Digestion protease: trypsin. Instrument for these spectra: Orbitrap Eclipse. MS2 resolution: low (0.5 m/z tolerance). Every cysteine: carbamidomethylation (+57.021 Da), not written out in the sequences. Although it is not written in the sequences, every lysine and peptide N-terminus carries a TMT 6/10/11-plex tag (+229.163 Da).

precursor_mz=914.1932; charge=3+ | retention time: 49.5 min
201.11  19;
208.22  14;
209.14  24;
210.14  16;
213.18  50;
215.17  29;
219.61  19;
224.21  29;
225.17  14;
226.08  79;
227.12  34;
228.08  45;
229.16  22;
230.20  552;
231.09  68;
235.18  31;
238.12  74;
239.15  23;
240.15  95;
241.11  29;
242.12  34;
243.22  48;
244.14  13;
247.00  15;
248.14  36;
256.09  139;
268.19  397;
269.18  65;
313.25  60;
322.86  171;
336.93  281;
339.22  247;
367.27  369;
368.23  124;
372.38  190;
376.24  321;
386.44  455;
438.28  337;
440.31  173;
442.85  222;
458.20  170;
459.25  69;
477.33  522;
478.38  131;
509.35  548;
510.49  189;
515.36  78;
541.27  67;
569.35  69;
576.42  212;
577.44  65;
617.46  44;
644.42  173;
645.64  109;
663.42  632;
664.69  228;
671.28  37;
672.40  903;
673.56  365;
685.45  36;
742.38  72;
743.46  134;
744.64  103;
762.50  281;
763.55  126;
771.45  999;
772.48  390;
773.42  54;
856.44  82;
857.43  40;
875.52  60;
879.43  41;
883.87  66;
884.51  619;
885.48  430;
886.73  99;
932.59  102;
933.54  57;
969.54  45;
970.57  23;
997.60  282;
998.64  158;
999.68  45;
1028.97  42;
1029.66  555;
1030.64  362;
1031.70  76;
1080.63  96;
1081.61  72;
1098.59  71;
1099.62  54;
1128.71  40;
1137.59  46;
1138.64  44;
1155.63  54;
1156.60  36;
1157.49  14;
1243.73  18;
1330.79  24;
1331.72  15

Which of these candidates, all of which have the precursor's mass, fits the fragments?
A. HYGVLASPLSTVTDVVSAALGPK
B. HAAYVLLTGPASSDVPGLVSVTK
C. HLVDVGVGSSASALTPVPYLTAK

Option B.

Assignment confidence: 99%
Marked peaks: {"336.93": "b_4^2", "339.22": "a_1", "367.27": "b_1", "368.23": "b_1 isotope", "376.24": "y_1", "386.44": "b_5^2", "438.28": "b_2", "442.85": "b_6^2", "477.33": "y_2", "478.38": "y_2 isotope", "509.35": "b_3", "510.49": "b_3 isotope", "515.36": "y_8^2", "576.42": "y_3", "577.44": "y_3 isotope", "644.42": "a_4", "663.42": "y_4", "672.40": "b_4", "673.56": "b_4 isotope", "743.46": "a_5", "762.50": "y_5", "763.55": "y_5 isotope", "771.45": "b_5", "772.48": "b_5 isotope", "856.44": "b_15^2", "875.52": "y_6", "884.51": "b_6", "885.48": "b_6 isotope", "932.59": "y_7", "997.60": "b_7", "998.64": "b_7 isotope", "1029.66": "y_8", "1030.64": "y_8 isotope", "1080.63": "b_8-H2O", "1081.61": "b_8-H2O isotope", "1098.59": "b_8", "1099.62": "b_8 isotope", "1128.71": "y_9", "1137.59": "b_9-H2O", "1155.63": "b_9", "1156.60": "b_9 isotope", "1243.73": "y_10", "1330.79": "y_11", "1331.72": "y_11 isotope"}